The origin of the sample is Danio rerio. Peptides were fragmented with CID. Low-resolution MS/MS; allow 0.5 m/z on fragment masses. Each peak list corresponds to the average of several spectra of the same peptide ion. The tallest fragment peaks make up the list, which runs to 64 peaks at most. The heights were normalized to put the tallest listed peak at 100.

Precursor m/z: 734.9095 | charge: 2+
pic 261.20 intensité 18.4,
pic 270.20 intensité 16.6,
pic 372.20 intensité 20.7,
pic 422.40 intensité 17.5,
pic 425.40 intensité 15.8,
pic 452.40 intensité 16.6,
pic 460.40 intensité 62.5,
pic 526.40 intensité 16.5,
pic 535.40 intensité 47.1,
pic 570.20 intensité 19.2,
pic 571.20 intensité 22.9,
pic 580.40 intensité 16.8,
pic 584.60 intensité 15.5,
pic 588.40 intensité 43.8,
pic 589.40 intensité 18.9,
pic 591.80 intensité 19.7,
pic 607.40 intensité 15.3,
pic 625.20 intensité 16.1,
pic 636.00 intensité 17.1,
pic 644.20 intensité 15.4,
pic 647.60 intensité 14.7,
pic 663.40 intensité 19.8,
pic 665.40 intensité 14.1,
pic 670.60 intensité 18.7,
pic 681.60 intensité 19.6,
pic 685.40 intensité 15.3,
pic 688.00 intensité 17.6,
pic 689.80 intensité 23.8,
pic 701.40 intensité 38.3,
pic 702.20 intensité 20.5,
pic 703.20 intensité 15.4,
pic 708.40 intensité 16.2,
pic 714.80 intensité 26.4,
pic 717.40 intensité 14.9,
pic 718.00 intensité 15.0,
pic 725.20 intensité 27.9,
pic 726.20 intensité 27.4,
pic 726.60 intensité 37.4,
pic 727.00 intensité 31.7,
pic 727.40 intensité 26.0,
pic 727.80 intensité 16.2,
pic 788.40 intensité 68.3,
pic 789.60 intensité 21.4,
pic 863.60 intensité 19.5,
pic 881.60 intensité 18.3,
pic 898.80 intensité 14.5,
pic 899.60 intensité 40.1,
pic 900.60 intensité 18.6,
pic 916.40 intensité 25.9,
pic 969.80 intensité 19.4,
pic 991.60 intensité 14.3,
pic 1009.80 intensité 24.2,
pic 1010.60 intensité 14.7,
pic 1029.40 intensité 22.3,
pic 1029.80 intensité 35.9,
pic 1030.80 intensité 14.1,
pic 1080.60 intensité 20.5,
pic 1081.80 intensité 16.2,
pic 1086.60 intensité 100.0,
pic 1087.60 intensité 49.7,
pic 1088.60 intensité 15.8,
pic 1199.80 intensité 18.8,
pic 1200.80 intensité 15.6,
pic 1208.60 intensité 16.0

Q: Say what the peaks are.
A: {"261.20": "y2", "460.40": "y4", "588.40": "y5", "701.40": "y6", "788.40": "y7", "916.40": "y8", "1029.80": "y9", "1086.60": "y10", "1199.80": "y11", "636.00": "y12²⁺", "270.20": "b3", "681.60": "b7", "881.60": "b9", "1080.60": "b11", "1208.60": "b12", "372.20": "y3-NH3", "571.20": "y5-NH3", "535.40": "b6-H2O", "663.40": "b7-H2O", "863.60": "b9-H2O", "991.60": "b10-H2O", "589.40": "y5 iso1", "789.60": "y7 iso1", "1030.80": "y9 iso1", "1087.60": "y10 iso1", "1200.80": "y11 iso1"}

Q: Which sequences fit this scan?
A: TPALGLQSLQAQNK
How sure: 99%
Alternative assignments: none

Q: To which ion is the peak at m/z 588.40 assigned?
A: The ion y5 gives the peak at m/z 588.40; it corresponds to the last 5 residues (QAQNK), charge 1+.

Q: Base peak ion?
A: The ion at m/z 1086.60 is y10, corresponding to the last 10 residues (GLQSLQAQNK), charge 1+.

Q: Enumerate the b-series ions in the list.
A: b3, b7, b9, b11 and b12.